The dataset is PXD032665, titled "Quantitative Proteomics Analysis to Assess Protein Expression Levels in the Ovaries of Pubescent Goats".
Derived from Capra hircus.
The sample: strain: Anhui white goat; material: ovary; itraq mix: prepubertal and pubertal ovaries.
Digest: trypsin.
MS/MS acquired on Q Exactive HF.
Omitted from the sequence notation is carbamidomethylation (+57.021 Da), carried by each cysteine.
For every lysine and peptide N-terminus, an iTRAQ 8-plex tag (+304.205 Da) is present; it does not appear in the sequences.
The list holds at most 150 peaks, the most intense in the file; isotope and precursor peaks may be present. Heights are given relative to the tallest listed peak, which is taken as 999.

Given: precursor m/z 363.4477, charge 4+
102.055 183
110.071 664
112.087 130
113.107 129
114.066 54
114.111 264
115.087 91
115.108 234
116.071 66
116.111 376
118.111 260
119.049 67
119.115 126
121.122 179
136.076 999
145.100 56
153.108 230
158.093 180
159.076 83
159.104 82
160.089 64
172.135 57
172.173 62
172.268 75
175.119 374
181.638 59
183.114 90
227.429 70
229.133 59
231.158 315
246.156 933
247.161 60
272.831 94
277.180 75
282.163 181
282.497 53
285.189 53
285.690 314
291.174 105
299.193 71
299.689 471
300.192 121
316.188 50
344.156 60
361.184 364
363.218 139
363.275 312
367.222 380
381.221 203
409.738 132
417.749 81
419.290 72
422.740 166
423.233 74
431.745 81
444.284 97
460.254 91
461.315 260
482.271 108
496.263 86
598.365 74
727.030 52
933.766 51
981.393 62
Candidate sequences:
1. RHYTEVDAR (99%)
Modifications: only the fixed ones
Chemical formula: C55[13C]7H99N20[15N]O19
Calculated monoisotopic mass: 1449.7631 Da
Error: -1.0 ppm
Explained intensity: 68%
Cleavages seen: 8 of 8
Protein match: CDC42 effector protein 1 (CDC42EP1, A0A8C2Y3R6)
Residues: 316-324
Measured neutral mass: 1449.762 Da
Explained peaks:
mz,ion
136.08,imm Y
246.16,y2
110.07,imm H
299.69,b2²⁺
116.11,reporter ion
175.12,y1
361.18,y3
231.16,b1²⁺
114.11,reporter ion
118.11,reporter ion
461.32,b1
115.11,reporter ion
381.22,b3²⁺
102.06,imm E
158.09,y1-NH3
121.12,reporter ion
422.74,b4-H2O²⁺
112.09,imm R-NH3
113.11,reporter ion
119.12,reporter ion
300.19,b2²⁺ isotope
291.17,b2-NH3²⁺
460.25,y4
496.26,b5²⁺
431.75,b4²⁺
598.37,b2
423.23,b4-NH3²⁺
344.16,y3-NH3
247.16,y2 isotope
229.13,y2-NH3